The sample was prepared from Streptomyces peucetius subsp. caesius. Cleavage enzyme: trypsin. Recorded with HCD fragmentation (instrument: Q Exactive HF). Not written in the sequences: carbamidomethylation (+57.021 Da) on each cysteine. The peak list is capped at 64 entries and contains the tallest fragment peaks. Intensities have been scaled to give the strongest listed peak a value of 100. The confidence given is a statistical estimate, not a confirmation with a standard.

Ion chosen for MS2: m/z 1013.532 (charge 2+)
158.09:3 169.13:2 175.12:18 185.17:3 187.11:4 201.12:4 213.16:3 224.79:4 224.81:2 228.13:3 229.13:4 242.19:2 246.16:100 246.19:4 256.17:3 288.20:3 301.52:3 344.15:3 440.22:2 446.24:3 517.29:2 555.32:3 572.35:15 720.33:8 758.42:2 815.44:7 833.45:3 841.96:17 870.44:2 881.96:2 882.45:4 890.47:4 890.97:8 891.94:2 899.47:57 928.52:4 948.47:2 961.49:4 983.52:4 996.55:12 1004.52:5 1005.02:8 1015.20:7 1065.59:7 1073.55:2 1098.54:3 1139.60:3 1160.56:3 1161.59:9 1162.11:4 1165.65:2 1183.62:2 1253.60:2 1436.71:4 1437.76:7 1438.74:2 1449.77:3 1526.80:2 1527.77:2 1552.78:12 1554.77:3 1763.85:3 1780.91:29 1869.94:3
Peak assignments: 175.12 y1 | 246.16 y2 | 758.42 y7 | 815.44 y8 | 928.52 y9 | 1065.59 y10 | 1526.80 y14 | 841.96 y15^2+ | 899.47 y16^2+ | 961.49 b8 | 1098.54 b9 | 1438.74 b13 | 1552.78 b14 | 833.45 b15^2+ | 1780.91 b16 | 890.97 b16^2+ | 158.09 y1-NH3 | 229.13 y2-NH3 | 344.15 y3-NH3 | 890.47 y16-H2O^2+ | 948.47 y17-NH3^2+ | 1763.85 b16-NH3 | 881.96 b16-H2O^2+ | 882.45 b16-NH3^2+ | 201.12 a2 | 1004.52 prec-H2O^2+ | 1005.02 prec-NH3^2+ | 228.13 int. LN
Likeliest peptide: IDDRFNTVHLGGLNLDAR
Assignment confidence: 99%
Also possible: nothing close
Chemical formula: C87H140N28O28; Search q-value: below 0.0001; Protein match: Glutamine--fructose-6-phosphate aminotransferase [isomerizing] (glmS, A0ABY6I5J6); Precursor neutral mass: 2025.049 Da; Order not shown by the fragments: I1-D2, F5-V8, G12-L13